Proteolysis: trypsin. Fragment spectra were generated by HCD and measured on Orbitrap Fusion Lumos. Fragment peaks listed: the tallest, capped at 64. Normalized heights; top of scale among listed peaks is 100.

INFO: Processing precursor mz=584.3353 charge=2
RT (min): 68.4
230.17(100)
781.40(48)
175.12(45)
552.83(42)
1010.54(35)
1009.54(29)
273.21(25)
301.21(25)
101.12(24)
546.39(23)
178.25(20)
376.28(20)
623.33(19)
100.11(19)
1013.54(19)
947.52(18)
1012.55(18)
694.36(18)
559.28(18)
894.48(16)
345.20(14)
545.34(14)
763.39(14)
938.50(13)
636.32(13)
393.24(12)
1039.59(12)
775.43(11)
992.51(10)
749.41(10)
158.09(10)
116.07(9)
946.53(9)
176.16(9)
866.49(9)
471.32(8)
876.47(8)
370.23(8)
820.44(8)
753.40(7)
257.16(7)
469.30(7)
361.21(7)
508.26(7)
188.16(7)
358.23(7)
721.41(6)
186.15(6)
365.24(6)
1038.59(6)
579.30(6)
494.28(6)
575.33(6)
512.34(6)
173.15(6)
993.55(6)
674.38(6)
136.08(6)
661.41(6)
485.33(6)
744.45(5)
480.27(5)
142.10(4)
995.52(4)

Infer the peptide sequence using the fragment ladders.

Precursor m/z = 584.3353, charge = 2+, neutral mass = 1166.656 Da.

Starting from water plus a proton (19.018), the y series reads from the C-terminus:
y1 175.12: +156.10 = R
y? 545.34: +370.22 = a gap that this step does not resolve
y? 674.38: +129.04 = E
y? 775.43: +101.05 = T
From the last y ion to the whole peptide (MH+): 392.23 = Y with the terminal +229.16

b ions, from the N-terminus, starting at a proton (1.007):
b1 393.24: +392.23 = Y with the terminal +229.16
b2 494.28: +101.04 = T
b3 623.33: +129.05 = E
b4 694.36: +71.03 = A
b5 781.40: +87.04 = S
b6 894.48: +113.08 = L/I
b7 993.55: +99.07 = V
Remaining mass between the last b ion and MH+ - H2O: 156.10 = R

The matched peptide is [+229.1629]-YTEASLVR, calculated mass 1166.650 Da. Telling L from I takes more than these masses.

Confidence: 99%
Fragment annotation:
mz,ion
136.08,imm. Y
158.09,y1-NH3
175.12,y1
230.17,cleaved tag
257.16,y2-NH3
365.24,a1
393.24,b1
494.28,b2
545.34,y5
575.33,precursor-H2O^2
623.33,b3
674.38,y6
694.36,b4
753.40,a5
763.39,b5-H2O
775.43,y7
781.40,b5
866.49,a6
876.47,b6-H2O
894.48,b6
993.55,b7